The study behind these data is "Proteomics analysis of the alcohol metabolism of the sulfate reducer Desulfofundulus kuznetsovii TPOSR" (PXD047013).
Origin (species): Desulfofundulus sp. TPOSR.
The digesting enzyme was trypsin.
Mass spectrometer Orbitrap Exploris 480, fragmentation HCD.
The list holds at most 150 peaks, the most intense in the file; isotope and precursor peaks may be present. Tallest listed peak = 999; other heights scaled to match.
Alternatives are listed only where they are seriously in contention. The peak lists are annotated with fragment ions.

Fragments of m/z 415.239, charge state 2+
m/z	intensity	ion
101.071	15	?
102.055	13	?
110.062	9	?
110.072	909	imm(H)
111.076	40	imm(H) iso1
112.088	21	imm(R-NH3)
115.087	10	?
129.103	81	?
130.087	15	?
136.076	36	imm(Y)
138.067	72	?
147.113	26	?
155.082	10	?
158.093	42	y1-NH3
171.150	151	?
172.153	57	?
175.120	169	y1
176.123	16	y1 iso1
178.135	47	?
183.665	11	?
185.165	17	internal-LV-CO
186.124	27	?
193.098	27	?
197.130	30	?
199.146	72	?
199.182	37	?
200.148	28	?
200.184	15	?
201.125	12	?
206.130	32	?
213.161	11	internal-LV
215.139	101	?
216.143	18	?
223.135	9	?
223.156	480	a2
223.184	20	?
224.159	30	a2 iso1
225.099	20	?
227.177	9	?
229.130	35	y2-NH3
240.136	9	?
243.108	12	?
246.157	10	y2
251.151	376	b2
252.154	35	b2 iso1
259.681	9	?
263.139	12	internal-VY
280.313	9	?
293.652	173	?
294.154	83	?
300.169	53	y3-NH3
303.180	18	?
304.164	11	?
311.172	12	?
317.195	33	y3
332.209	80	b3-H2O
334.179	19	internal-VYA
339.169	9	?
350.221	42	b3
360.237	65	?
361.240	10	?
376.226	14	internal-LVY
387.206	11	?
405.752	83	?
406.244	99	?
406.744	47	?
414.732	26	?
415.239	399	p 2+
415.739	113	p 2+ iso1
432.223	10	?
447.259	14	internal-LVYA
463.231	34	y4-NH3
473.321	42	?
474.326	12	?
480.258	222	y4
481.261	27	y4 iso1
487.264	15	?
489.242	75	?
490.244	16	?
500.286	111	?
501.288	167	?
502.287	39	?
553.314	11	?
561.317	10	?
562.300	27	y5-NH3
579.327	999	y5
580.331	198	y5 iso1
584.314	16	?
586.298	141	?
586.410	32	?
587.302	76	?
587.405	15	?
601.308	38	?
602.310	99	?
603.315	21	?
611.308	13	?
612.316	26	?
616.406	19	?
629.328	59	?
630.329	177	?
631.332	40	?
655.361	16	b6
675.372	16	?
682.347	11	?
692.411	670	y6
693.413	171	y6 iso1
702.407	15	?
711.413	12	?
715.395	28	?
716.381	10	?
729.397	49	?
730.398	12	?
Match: HLVYAAR (99%)
Modified residues: none
Formula: C38H60N12O9
Calculated mass: 828.4606 Da
Share of listed intensity explained: 63%
Bond coverage: 6 of 6
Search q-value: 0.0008
Protein match: 5-methylthioadenosine/S-adenosylhomocysteine deaminase (mtaD, A0A1M6EJ89)
Residues: 383-389
Measured neutral mass: 828.463 Da
Termini: one end was not made by the enzyme
Order taken from the database: none